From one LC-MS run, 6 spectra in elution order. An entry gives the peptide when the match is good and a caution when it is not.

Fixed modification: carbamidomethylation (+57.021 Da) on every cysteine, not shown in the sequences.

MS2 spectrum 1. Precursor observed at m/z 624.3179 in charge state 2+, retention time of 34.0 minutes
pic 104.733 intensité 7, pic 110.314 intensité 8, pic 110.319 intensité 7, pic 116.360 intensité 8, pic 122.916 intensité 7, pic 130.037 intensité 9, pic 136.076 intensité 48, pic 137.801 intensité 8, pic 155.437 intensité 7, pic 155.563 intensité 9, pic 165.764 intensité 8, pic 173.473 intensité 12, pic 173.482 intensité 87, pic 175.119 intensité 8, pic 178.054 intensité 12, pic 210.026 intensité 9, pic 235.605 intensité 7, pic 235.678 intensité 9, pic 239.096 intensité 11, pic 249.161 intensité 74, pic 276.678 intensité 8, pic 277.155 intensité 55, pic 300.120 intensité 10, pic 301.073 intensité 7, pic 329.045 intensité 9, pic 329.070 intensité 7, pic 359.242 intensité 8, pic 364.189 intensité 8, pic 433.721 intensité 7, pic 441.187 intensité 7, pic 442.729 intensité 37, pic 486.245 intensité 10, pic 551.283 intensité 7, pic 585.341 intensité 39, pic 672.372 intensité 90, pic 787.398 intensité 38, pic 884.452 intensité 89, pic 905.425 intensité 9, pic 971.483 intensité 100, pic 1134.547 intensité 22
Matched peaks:
175.119  y1 +R
359.242  y3 +LA
585.341  y5 +PE
672.372  y6 +S
787.398  y7 +D
884.452  y8 +P
442.729  y8^2
971.483  y9 +S
486.245  y9^2
1134.547  y10 +Y
277.155  b2 +IY
364.189  b3 +S
433.721  y8-H2O^2
249.161  a2
300.120  SPD internal
136.076  immonium Y
Assignment: IYSPDSPELAR (prob. 99%)
Species: Nitratidesulfovibrio vulgaris

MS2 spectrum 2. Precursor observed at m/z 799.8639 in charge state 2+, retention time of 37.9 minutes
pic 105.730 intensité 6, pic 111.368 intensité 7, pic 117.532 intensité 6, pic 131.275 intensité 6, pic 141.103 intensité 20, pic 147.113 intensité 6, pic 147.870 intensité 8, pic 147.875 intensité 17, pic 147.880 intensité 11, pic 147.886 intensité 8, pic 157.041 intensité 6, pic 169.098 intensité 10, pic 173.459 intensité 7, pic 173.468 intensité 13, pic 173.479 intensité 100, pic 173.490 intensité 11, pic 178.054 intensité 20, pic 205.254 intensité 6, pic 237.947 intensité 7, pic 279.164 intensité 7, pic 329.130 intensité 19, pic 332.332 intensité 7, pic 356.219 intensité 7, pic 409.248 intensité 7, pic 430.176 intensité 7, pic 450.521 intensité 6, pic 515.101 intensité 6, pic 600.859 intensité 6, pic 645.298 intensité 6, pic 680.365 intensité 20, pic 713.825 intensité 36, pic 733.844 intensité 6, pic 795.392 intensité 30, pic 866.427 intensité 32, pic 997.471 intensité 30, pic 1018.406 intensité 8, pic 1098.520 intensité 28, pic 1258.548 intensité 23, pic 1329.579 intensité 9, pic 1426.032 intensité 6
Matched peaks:
147.113  y1 +K
409.248  y3 +YV
680.365  y6 +GVD
795.392  y7 +D
866.427  y8 +A
997.471  y9 +M
1098.520  y10 +T
1258.548  y11 +C
1329.579  y12 +A
713.825  y13^2 +P
329.130  PAC internal
430.176  TPAC internal
Assignment: ATPACTMADGVDYVK (prob. 99%)

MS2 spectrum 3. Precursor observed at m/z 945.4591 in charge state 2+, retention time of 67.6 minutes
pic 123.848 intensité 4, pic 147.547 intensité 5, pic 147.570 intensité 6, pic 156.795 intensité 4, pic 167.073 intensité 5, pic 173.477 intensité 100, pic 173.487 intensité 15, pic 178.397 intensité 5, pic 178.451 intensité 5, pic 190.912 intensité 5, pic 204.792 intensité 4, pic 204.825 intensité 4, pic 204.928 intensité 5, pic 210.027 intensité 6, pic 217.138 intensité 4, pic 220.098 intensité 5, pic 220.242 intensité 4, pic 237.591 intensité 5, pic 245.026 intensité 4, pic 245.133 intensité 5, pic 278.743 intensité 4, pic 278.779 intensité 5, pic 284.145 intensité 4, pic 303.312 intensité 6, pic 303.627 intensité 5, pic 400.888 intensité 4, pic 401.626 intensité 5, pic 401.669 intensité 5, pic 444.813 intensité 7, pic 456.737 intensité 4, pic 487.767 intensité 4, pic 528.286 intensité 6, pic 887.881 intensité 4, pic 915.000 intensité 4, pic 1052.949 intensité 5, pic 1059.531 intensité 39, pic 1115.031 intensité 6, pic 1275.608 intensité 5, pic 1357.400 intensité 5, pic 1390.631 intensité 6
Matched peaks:
1059.531  y10
1275.608  y12 +SE
1390.631  y13 +D
245.133  b2 +ML
217.138  a2
Assignment: MLLAADSEPDMAGNVVTR (prob. 60%)

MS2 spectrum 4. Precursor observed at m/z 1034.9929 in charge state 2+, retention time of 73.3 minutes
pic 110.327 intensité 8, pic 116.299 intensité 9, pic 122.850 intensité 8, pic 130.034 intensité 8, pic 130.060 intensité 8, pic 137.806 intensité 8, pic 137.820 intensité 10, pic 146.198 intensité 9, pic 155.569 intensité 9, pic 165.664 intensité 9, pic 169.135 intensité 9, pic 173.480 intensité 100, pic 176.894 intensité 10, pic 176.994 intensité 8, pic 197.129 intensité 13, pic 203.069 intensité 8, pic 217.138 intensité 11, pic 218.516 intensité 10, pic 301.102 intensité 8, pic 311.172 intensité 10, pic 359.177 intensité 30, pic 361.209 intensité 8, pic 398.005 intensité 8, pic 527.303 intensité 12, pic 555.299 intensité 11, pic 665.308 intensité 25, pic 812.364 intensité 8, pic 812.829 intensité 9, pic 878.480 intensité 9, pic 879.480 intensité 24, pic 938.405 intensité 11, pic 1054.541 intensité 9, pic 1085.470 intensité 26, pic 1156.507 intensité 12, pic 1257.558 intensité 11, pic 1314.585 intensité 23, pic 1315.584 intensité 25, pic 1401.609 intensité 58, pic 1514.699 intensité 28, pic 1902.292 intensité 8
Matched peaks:
665.308  y6
938.405  y9 +SAD
1085.470  y10 +F
1156.507  y11 +A
1257.558  y12 +T
1314.585  y13 +G
1401.609  y14 +S
1514.699  y15 +I
359.177  b3 +MIN
555.299  b5 +PV
217.138  a2
527.303  a5
311.172  NPV internal
1315.584  y13 13C
Assignment: MINPVISGTAFSADTATGCR (prob. 90%)
Species: Nitratidesulfovibrio vulgaris

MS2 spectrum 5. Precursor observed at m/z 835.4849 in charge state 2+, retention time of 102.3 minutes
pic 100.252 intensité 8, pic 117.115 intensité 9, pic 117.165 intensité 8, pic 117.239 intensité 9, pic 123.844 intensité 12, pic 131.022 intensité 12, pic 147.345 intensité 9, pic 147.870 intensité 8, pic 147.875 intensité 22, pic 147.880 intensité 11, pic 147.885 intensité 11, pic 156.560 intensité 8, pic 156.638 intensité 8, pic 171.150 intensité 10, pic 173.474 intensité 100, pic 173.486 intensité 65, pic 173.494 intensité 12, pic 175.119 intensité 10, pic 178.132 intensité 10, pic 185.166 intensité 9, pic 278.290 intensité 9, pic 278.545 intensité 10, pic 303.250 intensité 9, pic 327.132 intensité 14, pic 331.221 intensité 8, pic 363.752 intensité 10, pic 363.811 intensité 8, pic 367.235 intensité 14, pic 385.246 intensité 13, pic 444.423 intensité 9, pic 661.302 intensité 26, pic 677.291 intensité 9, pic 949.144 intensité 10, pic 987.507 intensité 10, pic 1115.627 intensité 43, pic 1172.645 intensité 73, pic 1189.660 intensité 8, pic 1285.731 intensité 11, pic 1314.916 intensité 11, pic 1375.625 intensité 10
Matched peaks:
175.119  y1 +R
1115.627  y10
1172.645  y11 +G
1285.731  y12 +L
385.246  b4
367.235  b4-H2O
185.166  a2
Assignment: IVTALGPFAADVQLVR (prob. 90%)
Species: Nitratidesulfovibrio vulgaris

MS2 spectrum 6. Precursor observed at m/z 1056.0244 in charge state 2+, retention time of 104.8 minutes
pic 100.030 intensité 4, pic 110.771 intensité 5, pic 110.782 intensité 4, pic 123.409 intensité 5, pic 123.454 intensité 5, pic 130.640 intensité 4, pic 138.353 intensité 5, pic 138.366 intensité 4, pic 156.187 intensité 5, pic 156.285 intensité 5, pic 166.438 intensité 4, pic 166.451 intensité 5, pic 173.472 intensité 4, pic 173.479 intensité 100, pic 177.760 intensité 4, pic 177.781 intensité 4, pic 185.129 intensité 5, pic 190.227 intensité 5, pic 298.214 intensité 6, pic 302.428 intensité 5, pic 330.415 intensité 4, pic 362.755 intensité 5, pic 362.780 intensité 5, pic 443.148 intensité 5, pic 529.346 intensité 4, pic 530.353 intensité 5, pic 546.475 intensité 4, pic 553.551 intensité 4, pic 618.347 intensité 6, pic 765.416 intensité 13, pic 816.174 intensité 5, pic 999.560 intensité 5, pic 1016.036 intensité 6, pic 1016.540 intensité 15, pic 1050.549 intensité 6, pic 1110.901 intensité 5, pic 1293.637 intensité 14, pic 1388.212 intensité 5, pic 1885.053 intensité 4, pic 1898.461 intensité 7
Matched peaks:
618.347  y6
765.416  y7 +F
1050.549  y10 +DAV
1293.637  y12 +DQ
185.129  b2 +IA
298.214  b3 +L
Assignment: IALFCNVDQDAVFSAVDVK (prob. 90%)
Species: Nitratidesulfovibrio vulgaris

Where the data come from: Biological source: Nitratidesulfovibrio vulgaris str. Hildenborough. The study examines how the sulfonamide antibiotic sulfamethoxazole (SMX) affects the physiology and proteome of the sulfate-reducing bacterium Nitratidesulfovibrio vulgaris Hildenborough, which transforms SMX anaerobically. Triplicate cultures grown on hydrogen plus acetate with sulfate, with or without 100 µM SMX, and SMX cultures grown with lactate and sulfate were harvested in stationary phase for label-free shotgun proteomics. The sample: strain: Hildenborough DSM 644; material: whole cell pellet; treatment: no sulfamethoxazole; dose: 0 µM; medium: hydrogen, acetate, sulfate; time: day 31, late stationary phase; extract: tryptic digest of crude extract. Digestion of the proteins employed trypsin. Fragmentation by HCD; spectra measured on Orbitrap Fusion.